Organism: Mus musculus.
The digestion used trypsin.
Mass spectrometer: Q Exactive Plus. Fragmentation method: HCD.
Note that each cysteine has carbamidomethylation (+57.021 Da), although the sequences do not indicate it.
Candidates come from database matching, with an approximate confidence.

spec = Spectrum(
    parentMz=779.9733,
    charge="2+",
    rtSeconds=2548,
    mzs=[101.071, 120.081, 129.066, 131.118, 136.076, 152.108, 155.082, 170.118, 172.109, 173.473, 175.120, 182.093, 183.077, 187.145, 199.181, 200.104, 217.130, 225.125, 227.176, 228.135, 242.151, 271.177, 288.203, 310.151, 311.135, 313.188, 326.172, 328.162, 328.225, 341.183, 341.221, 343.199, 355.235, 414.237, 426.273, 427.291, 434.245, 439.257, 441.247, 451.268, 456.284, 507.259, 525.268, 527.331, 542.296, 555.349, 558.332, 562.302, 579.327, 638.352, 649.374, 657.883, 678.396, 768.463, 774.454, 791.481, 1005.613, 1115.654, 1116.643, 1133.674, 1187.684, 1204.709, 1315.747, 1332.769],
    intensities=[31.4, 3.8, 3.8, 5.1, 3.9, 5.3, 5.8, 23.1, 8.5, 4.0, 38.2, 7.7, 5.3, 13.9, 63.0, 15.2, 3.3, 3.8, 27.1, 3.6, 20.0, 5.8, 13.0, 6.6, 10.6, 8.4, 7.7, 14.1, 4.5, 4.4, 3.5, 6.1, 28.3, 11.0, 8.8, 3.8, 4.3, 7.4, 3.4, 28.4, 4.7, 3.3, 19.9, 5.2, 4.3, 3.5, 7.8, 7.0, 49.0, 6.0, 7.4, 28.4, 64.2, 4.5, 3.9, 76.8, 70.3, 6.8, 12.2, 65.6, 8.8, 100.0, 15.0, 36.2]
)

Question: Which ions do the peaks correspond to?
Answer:
  101.071 immonium Q
  136.076 immonium Y
  172.109 int. QA-CO
  175.120 y1
  199.181 a2
  200.104 int. QA
  227.176 b2
  228.135 int. VQ
  242.151 int. LQ
  271.177 y2-NH3
  288.203 y2
  313.188 int. LQA
  328.162 int. QAQ
  328.225 int. K[hydroxyisobutyryl]L
  341.221 int. LVQ
  343.199 int. QK[hydroxyisobutyryl]
  355.235 b3
  414.237 int. AQK[hydroxyisobutyryl]
  426.273 b4
  427.291 int. K[hydroxyisobutyryl]LV
  434.245 y3-NH3
  441.247 int. LQAQ
  451.268 y3
  456.284 int. QK[hydroxyisobutyryl]L
  542.296 int. QAQK[hydroxyisobutyryl]
  555.349 int. QK[hydroxyisobutyryl]LV
  562.302 y4-NH3
  579.327 y4
  678.396 y5
  768.463 b6
  774.454 y6-NH3
  791.481 y6
  1005.613 y7
  1116.643 y8-NH3
  1133.674 y8
  1187.684 y9-NH3
  1204.709 y9
  1315.747 y10-NH3
  1332.769 y10

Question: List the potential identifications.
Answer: LLQAQK[hydroxyisobutyryl]LVQYLR
Conf.: 90%